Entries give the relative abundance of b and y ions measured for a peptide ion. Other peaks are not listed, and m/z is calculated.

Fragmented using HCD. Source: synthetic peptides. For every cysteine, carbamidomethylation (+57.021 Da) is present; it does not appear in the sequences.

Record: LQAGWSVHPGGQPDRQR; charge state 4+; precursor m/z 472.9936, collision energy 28
<peaks>
• 175.12/20 = y1
• 230.14/40 = y3^2
• 242.15/250 = b2
• 313.19/40 = b3
• 337.51/40 = y9^3
• 383.20/110 = y10^3
• 416.22/40 = y11^3
• 440.23/90 = b8^2
• 445.23/170 = y12^3
• 457.23/60 = y8^2
• 459.28/40 = y3
• 505.76/1000 = y9^2
• 507.26/190 = y13^3
• 526.26/250 = y14^3
• 549.94/590 = y15^3
• 574.29/490 = y10^2
• 623.82/380 = y11^2
• 658.33/20 = b13^2
• 667.34/550 = y12^2
• 760.38/60 = y13^2
• 788.89/110 = y14^2
</peaks>

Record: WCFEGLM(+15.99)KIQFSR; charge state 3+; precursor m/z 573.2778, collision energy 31
<peaks>
• 175.12/120 = y1
• 262.15/100 = y2
• 325.68/20 = y5^2
• 347.12/320 = b2
• 389.73/70 = y6^2
• 409.22/250 = y3
• 463.25/150 = y7^2
• 519.79/60 = y8^2
• 537.28/690 = y4
• 548.30/610 = y9^2
• 612.82/370 = y10^2
• 623.23/10 = b4
• 650.36/430 = y5
• 680.25/10 = b5
• 686.36/1000 = y11^2
• 766.37/760 = y12^2
• 778.46/250 = y6
• 793.33/10 = b6
• 925.49/90 = y7
• 1038.58/20 = y8
• 1095.60/80 = y9
• 1224.64/40 = y10
</peaks>

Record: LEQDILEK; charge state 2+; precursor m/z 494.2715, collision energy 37
<peaks>
• 147.11/670 = y1
• 243.13/740 = b2
• 276.16/690 = y2
• 371.19/40 = b3
• 389.24/1000 = y3
• 486.22/290 = b4
• 502.32/360 = y4
• 599.30/130 = b5
• 617.35/330 = y5
• 745.41/200 = y6
• 874.45/240 = y7
</peaks>

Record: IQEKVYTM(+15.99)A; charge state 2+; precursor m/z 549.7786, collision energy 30
<peaks>
• 237.09/500 = y2
• 242.15/950 = b2
• 338.14/310 = y3
• 371.19/130 = b3
• 493.24/100 = y8^2
• 499.29/80 = b4
• 501.20/150 = y4
• 505.25/100 = b8^2
• 598.36/220 = b5
• 600.27/90 = y5
• 728.36/260 = y6
• 761.42/160 = b6
• 857.41/1000 = y7
• 862.47/190 = b7
• 985.47/360 = y8
</peaks>

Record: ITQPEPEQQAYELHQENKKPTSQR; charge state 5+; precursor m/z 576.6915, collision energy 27
<peaks>
• 175.12/20 = y1
• 215.14/140 = b2
• 294.66/110 = y5^2
• 343.20/210 = b3
• 358.71/60 = y6^2
• 390.21/20 = y3
• 422.75/20 = y7^2
• 440.25/120 = b4
• 451.57/50 = y11^3
• 479.78/40 = y8^2
• 489.27/120 = y12^3
• 491.26/20 = y4
• 532.28/120 = y13^3
• 544.30/30 = y9^2
• 569.29/550 = b5
• 586.64/600 = y14^3
• 588.31/610 = y5
• 608.33/120 = y10^2
• 610.31/1000 = y15^3
• 653.00/420 = y16^3
• 666.35/40 = b6
• 676.86/210 = y11^2
• 695.69/160 = y17^3
• 716.40/50 = y6
• 722.02/20 = b18^3
• 733.40/100 = y12^2
• 738.70/40 = y18^3
• 771.05/560 = y19^3
• 795.39/140 = b7
• 797.92/110 = y13^2
• 846.42/50 = y21^3
• 879.45/130 = y14^2
• 914.97/100 = y15^2
• 923.45/50 = b8
• 979.00/20 = y16^2
• 1043.03/10 = y17^2
• 1156.07/20 = y19^2
</peaks>